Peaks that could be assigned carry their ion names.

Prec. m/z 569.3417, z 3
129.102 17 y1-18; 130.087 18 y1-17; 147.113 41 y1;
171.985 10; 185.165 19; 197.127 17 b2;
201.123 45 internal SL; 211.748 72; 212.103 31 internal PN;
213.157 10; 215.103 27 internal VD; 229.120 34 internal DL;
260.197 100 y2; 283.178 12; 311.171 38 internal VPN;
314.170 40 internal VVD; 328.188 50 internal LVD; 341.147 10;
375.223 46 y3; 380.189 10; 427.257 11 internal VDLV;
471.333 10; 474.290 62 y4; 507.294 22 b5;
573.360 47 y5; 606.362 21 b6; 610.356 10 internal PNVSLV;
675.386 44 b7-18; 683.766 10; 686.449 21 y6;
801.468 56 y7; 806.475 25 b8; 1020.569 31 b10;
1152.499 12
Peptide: VPVPNVSLVDLVVDLK (near certain, 99%)
PTMs: none
Theoretical neutral mass: 1705.0026 Da
Precursor mass error: +0.4 ppm
Explained intensity: 83%
Measured neutral mass: 1705.003 Da
Residues the ladder does not order: V1-P2, V3-N5, S7-L8

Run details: Source organism: Bacillus subtilis subsp. subtilis str. 168. Conditions of this sample: strain: 168. Digestion: trypsin. The spectra were recorded on Q Exactive.